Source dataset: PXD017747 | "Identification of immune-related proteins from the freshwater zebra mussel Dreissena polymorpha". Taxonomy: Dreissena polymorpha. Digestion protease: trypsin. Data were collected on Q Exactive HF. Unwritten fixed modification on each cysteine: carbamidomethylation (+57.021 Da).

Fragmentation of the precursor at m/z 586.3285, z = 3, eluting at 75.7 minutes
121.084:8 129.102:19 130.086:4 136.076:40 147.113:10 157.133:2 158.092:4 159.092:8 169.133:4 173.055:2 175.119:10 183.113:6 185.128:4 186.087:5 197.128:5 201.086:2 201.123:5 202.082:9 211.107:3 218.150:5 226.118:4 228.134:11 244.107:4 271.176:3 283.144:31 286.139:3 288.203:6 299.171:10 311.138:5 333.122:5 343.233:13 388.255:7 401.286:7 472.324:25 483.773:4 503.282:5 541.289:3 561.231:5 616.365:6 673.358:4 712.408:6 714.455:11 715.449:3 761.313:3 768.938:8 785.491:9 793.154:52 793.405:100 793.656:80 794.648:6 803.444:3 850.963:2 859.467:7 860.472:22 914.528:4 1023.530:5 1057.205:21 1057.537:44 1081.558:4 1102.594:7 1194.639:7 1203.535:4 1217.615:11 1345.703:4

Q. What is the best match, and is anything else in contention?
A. {"INAIKDGMEAEIALLR": 0.99}

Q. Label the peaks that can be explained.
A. 158.09 (y1-NH3), 175.12 (y1), 211.11 (b2-NH3), 228.13 (b2), 271.18 (a3), 288.20 (y2), 299.17 (b3), 401.29 (y3), 472.32 (y4), 673.36 (y12^2+), 712.41 (b7), 714.46 (y6), 785.49 (y7), 914.53 (y8), 1102.59 (y10), 1217.62 (y11), 1345.70 (y12)
Apparently also in the isolation window: FYGWIDGIAK/2 at m/z 585.30, with 147.11 (y1), 218.15 (y2), 311.14 (b2), 388.26 (y4), 503.28 (y5), 616.37 (y6), 859.47 (y8)